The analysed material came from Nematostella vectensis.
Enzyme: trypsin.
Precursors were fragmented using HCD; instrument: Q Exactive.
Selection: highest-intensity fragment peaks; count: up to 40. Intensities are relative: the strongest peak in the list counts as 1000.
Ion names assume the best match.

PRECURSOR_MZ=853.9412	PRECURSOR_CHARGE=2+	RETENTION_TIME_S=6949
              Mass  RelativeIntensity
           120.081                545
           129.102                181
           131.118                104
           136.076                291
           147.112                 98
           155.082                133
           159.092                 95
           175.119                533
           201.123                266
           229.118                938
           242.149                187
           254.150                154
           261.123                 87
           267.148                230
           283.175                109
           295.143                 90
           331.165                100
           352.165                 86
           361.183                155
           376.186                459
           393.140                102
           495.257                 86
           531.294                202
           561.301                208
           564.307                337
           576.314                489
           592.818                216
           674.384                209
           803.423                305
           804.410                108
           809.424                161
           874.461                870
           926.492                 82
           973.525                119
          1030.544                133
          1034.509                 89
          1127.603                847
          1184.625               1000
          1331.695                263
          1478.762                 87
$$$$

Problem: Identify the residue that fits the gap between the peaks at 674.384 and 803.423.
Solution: It works out to 129.039, which fits glutamate (E) (residue mass 129.043).

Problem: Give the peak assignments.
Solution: 175.119 is y1 | 361.183 is y3 | 561.301 is y5 | 674.384 is y6 | 803.423 is y7 | 874.461 is y8 | 973.525 is y9 | 1030.544 is y10 | 1127.603 is y11 | 564.307 is y11^2 | 1184.625 is y12 | 592.818 is y12^2 | 1331.695 is y13 | 1478.762 is y14 | 804.410 is y15^2 | 229.118 is b2 | 376.186 is b3 | 201.123 is a2 | 155.082 is int(GP) | 254.150 is int(PGV) | 267.148 is int(FF-28) | 295.143 is int(FF) | 352.165 is int(FFG) | 120.081 is Imm-F

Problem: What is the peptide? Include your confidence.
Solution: VEFFGPGVAELSIADR
Est. probability: 0.99
Lower-ranked matches: none

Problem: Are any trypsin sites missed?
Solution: Zero.

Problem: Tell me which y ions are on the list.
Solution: y1, y3, y5, y6, y7, y8, y9, y10, y11, y12, y13, y14 and y15.